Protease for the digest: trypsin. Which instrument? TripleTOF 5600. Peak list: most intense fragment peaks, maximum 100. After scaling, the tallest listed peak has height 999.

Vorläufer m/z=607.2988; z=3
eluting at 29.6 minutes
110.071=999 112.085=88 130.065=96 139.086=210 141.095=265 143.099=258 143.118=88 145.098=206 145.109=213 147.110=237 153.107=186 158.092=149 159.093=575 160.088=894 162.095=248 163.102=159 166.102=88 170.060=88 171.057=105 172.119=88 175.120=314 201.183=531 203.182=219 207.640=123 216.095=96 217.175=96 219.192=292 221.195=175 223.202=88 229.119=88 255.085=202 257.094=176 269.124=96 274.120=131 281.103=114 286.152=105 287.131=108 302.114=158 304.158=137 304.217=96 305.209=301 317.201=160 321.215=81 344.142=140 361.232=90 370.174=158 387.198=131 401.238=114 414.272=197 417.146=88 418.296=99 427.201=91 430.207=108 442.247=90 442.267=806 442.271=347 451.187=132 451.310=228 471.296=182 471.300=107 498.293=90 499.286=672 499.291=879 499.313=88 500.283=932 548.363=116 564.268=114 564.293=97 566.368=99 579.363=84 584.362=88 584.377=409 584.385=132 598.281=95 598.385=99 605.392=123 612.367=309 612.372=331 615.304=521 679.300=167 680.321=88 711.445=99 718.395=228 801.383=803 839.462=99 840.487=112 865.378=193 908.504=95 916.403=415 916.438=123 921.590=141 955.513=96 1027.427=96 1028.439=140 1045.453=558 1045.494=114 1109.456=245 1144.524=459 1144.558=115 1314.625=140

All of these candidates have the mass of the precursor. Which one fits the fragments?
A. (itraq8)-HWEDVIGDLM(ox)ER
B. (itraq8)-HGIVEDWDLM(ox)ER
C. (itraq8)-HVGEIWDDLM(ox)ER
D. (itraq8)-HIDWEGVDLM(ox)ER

Which one? B, (itraq8)-HGIVEDWDLM(ox)ER. Matched b and y ions by option: 4 for A, 11 for B, 5 for C and 4 for D.

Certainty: near certain, 99%
Annotation: 110.071 (H immonium), 500.283 (y4-CH4SO+), 499.291 (b2+), 801.383 (y6-CH4SO+), 159.093 (W immonium), 1045.453 (y8-CH4SO+), 615.304 (y5-CH4SO+), 1144.524 (y9-CH4SO+), 442.271 (b1+), 612.372 (b3+), 175.120 (y1+), 1109.456 (y8+), 414.272 (a1+), 865.378 (y6+), 679.300 (y5+), 158.092 (y1-NH3+), 344.142 (internal VED), 1314.625 (y11-CH4SO+), 304.158 (y2+), 584.385 (a3+), 387.198 (y3-CH4SO+), 840.487 (b5+), 287.131 (y2-NH3+), 471.300 (a2+), 286.152 (y2-H2O+), 711.445 (b4+), 955.513 (b6+)